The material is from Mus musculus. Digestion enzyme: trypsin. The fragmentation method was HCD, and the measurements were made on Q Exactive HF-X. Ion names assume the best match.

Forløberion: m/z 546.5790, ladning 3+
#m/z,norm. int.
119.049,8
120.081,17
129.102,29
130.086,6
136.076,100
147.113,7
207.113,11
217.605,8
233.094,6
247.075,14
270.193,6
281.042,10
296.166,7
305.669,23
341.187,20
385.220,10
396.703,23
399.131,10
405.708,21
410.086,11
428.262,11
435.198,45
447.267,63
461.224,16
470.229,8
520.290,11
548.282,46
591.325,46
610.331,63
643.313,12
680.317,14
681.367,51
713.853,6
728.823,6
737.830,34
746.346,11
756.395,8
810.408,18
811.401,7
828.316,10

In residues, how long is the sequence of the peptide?
The peptide has 13 residues.

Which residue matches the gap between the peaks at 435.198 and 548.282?
Spacing 113.084 -> leucine or isoleucine (L/I), residue mass 113.084.

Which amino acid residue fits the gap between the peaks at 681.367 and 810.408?
A difference of 129.041 is observed; it matches glutamate (E), residue mass 129.043.

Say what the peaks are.
y1 +K (147.113), y4 +GRS (447.267), y5 +Y (610.331), y5^2 (305.669), y6 +A (681.367), y6^2 (341.187), y7 +E (810.408), y7^2 (405.708), y8^2 +E (470.229), y11^2 +RIC[+47.9847] (680.317), y12^2 +D (737.830), b3 +YDR (435.198), b4 +I (548.282), b6 +C[+47.9847]E (828.316), y1-H2O (129.102), y1-NH3 (130.086), y7-H2O^2 (396.703), y8-H2O^2 (461.224), y12-H2O^2 (728.823), a4 (520.290), RI internal (270.193), C[+47.9847]E internal (281.042), DRI internal (385.220), C[+47.9847]EE internal (410.086), imm(Y) (136.076)

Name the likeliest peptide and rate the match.
YDRIC[+47.9847]EEAYGRSK (90%)

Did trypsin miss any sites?
2 in total, after R3 and R11.

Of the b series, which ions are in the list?
b3, b4 and b6.